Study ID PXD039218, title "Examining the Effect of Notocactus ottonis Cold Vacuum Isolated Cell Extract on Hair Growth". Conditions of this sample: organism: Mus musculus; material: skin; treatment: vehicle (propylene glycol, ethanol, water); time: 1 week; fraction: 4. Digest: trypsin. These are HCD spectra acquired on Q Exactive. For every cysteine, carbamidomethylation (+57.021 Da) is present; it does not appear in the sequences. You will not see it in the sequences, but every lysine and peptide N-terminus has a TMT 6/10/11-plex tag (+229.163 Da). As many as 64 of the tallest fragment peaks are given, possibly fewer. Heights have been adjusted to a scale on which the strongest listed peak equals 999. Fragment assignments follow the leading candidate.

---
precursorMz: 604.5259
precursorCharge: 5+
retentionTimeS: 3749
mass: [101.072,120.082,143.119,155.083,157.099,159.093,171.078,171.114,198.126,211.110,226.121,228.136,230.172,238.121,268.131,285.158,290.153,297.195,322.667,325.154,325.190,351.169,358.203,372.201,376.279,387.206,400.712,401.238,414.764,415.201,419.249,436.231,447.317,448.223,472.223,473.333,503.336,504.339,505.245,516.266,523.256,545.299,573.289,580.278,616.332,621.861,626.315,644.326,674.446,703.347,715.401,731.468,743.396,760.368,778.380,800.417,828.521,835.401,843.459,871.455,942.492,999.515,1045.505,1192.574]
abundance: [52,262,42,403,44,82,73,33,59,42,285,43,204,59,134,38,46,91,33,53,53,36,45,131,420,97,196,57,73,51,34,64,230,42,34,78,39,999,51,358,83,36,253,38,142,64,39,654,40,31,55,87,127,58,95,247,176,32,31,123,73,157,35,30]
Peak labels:
m/z 376.279: y1+ +K
m/z 447.317: y2+ +A
m/z 504.339: y3+ +G
m/z 674.446: y5+ +AV
m/z 731.468: y6+ +G
m/z 828.521: y7+ +P
m/z 414.764: y7++
m/z 621.861: y11++
m/z 401.238: b2+ +GN
m/z 516.266: b3+ +D
m/z 573.289: b4+ +G
m/z 644.326: b5+ +A
m/z 743.396: b6+ +V
m/z 800.417: b7+ +G
m/z 871.455: b8+ +A
m/z 942.492: b9+ +A
m/z 999.515: b10+ +G
m/z 626.315: b5-H2O+
m/z 616.332: a5+
m/z 715.401: a6+
m/z 843.459: a8+
m/z 143.119: internal AV-CO
m/z 155.083: internal GP
m/z 157.099: internal VG
m/z 171.078: internal P[+15.9949]G
m/z 171.114: internal AV
m/z 211.110: internal PP[+15.9949]
m/z 226.121: internal AGP
m/z 228.136: internal GAV
m/z 268.131: internal GPP[+15.9949]
m/z 285.158: internal GAVG
m/z 325.154: internal GPP[+15.9949]G
m/z 325.190: internal PGAV
m/z 415.201: internal PP[+15.9949]GF
m/z 472.223: internal P[+15.9949]GFPG
m/z 523.256: internal PP[+15.9949]GPTG
m/z 120.082: imm. F
m/z 230.172: whole tag
Assignment: GNDGAVGAAGPP[+15.9949]GPTGPTGPP[+15.9949]GFPGAVGAK - toss-up, 55%
Measured neutral mass: 3017.593 Da